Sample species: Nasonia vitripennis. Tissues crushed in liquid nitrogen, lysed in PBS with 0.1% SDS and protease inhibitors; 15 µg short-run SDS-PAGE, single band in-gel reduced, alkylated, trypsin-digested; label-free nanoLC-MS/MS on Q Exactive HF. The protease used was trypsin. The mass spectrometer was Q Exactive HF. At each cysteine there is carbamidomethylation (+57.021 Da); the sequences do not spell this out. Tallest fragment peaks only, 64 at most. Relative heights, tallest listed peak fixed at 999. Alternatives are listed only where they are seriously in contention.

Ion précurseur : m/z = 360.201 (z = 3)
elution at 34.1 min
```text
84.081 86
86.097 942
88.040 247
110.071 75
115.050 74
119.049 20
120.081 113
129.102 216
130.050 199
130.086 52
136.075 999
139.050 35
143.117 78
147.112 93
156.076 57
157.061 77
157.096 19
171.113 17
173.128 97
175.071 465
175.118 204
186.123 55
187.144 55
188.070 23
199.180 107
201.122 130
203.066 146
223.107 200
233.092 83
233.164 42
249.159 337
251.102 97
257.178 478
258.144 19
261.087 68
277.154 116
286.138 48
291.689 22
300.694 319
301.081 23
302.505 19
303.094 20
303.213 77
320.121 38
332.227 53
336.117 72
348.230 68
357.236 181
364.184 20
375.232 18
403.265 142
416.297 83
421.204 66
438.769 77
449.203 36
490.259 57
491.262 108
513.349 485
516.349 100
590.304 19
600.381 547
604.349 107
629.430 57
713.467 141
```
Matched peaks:
  175.12 y1 +R
  303.21 y2 +K
  416.30 y3 +I
  513.35 y4 +P
  257.18 y4++
  600.38 y5 +S
  300.69 y5++
  713.47 y6 +L
  357.24 y6++
  438.77 y7++ +Y
  203.07 b2 +DS
  291.69 y5-H2O++
  348.23 y6-H2O++
  88.04 a1
  175.07 a2
  173.13 LS-CO internal
  201.12 LS internal
  223.11 SY-CO internal
  233.09 SY-H2O internal
  249.16 YL-CO internal
  251.10 SY internal
  277.15 YL internal
  364.18 SYL internal
  84.08 imm K-NH3
  86.10 imm L/I
  136.08 imm Y
Interpretation: DSYLSPIKR [99%]
Theoretical neutral mass: 1077.5819 Da
Intensity explained: 73%
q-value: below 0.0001
Organism: Nasonia vitripennis
Precursor neutral mass: 1077.581 Da
Residues whose order the peaks leave open: D1-S2
Probably mixed in: YDGIILAGKK, charge 3, m/z 359.88; its peaks: y1 147.11, y3 332.23, b3 336.12, y4 403.27, b4 449.20, y5 516.35, y6 629.43